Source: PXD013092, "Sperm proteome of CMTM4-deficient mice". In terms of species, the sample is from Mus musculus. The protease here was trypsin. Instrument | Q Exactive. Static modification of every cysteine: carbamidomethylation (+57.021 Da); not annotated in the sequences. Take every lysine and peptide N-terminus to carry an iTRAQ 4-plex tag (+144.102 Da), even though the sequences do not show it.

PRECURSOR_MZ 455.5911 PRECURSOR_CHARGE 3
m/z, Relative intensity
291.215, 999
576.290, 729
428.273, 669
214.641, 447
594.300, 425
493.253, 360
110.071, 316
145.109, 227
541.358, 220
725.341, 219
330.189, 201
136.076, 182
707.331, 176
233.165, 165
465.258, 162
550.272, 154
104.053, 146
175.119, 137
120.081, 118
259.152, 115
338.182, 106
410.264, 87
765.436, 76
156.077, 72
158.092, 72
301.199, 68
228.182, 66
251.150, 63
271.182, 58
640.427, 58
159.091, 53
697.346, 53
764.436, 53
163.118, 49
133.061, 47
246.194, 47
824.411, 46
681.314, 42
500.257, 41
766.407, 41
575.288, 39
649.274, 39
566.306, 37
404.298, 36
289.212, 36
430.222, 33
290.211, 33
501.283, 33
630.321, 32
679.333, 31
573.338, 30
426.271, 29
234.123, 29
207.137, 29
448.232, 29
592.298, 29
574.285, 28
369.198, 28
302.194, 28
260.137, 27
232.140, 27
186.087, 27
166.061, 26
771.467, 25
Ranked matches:
#1 NAYTMVLHK, 99%
Modified residues: only the fixed ones; Elemental formula: C56[13C]6H101N15[15N]2O15S; Share of listed intensity explained: 75%; Bond coverage: 8 of 8; Neutral mass: 1363.751 Da
Peak annotations:
291.215,y(1)
428.273,y(2)
214.641,y(2)++
541.358,y(3)
271.182,y(3)++
640.427,y(4)
771.467,y(5)
259.152,b(1)
330.189,b(2)
493.253,b(3)
594.300,b(4)
725.341,b(5)
824.411,b(6)
410.264,y(2)-H2O
576.290,b(4)-H2O
707.331,b(5)-H2O
302.194,a(2)
465.258,a(3)
566.306,a(4)
697.346,a(5)
251.150,int. LH
104.053,imm(M)
110.071,imm(H)
136.076,imm(Y)
145.109,whole tag